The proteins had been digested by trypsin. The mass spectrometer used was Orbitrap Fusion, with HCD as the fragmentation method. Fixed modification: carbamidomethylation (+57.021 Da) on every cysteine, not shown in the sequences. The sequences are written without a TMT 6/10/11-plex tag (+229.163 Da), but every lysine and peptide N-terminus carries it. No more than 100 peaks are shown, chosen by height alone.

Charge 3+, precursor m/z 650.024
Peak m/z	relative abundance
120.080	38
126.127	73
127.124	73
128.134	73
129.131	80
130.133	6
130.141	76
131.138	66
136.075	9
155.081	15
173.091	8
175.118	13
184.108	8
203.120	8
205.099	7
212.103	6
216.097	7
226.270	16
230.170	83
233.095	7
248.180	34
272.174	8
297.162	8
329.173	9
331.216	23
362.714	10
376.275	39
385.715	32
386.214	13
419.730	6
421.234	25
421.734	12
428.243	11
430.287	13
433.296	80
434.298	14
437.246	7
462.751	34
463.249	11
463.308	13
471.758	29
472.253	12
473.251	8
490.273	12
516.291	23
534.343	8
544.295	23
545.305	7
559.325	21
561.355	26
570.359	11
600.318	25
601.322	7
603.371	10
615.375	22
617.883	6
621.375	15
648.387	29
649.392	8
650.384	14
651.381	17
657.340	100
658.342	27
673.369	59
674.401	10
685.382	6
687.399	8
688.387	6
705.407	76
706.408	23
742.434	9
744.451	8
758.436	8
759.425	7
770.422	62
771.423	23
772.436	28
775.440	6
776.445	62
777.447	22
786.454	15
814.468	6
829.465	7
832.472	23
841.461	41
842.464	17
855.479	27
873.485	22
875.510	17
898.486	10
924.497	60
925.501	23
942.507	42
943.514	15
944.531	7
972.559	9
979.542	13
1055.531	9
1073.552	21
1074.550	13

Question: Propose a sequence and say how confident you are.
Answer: TPGDGLATMVAGSQGK (prob. 99%)

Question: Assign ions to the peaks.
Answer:
126.13: reporter
127.12: reporter
128.13: reporter
129.13: reporter
130.13: reporter
130.14: reporter
131.14: reporter
155.08: int PG
173.09: int AT
205.10: int TM-CO
216.10: int SQ
230.17: whole tag
233.10: int TM
331.22: b1
376.28: y1
433.30: y2
434.30: y2 iso1
561.36: y3
600.32: b4
601.32: b4 iso1
648.39: y4
649.39: y4 iso1
657.34: b5
658.34: b5 iso1
687.40: y5-H2O
688.39: y5-NH3
705.41: y5
706.41: y5 iso1
758.44: y6-H2O
759.43: y6-NH3
770.42: b6
771.42: b6 iso1
776.45: y6
777.45: y6 iso1
841.46: b7
842.46: b7 iso1
875.51: y7
924.50: b8-H2O
925.50: b8-H2O iso1
942.51: b8
943.51: b8 iso1
1055.53: b9-H2O
1073.55: b9
1074.55: b9 iso1

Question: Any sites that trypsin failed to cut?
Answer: Missed cleavages: none.

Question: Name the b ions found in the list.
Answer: b1, b4, b5, b6, b7, b8 and b9.